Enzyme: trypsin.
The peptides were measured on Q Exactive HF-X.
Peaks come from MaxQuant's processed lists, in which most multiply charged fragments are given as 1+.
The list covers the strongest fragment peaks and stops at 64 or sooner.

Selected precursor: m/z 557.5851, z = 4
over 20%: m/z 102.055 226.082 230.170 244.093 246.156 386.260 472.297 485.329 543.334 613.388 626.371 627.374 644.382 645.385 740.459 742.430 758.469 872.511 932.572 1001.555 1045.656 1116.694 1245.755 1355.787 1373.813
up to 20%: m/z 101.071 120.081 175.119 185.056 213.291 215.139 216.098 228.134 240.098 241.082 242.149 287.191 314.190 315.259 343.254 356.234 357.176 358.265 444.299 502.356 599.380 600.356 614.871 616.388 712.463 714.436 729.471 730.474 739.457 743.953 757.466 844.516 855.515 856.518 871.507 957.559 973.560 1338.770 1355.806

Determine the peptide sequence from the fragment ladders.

Precursor record: m/z 557.5851 | charge 4+ | neutral mass 2226.311 Da.

y ions read from the C-terminal end; the starting point is water plus a proton (19.018):
y1 175.119: +156.101 = R
y2 246.156: +71.037 = A
y(n) 932.572: +686.416 = unidentified residues
y(n) 1045.656: +113.084 = L/I
y(n) 1116.694: +71.038 = A
Final y -> MH+: 1110.62 = unidentified residues

From a start of one proton (1.007), the b ions read from the N-terminal end:
b1 287.191: +286.184 = G with the terminal +229.16
b2 386.260: +99.069 = V
b3 485.329: +99.069 = V
b4 613.388: +128.059 = Q
b5 742.430: +129.042 = E
b6 855.515: +113.085 = L/I

Between the cleavages of b 855.515 and y 1116.694, by the precursor mass: 256.12 = tentatively Q + Q

Together the steps give (+229.16)-GVVQEL{256.12}AL{686.416}AR, with each open stretch written as its mass. Any L could be I.

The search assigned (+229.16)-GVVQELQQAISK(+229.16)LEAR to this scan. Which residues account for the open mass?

The gap of 256.12 is QQ, calculated 256.117.
The gap of 686.416 is SK(+229.16)LE, calculated 686.417.
Whole peptide: calculated 2226.310 Da, measured 2226.311.

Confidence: confident, 99%
Fragment annotation:
175.119,y1
246.156,y2
932.572,y6
1045.656,y7
1116.694,y8
287.191,b1
386.260,b2
485.329,b3
613.388,b4
742.430,b5
855.515,b6
1355.787,y10-NH3
358.265,a2
714.436,a5
357.176,internal VQE
101.071,imm. Q
102.055,imm. E
230.170,intact tag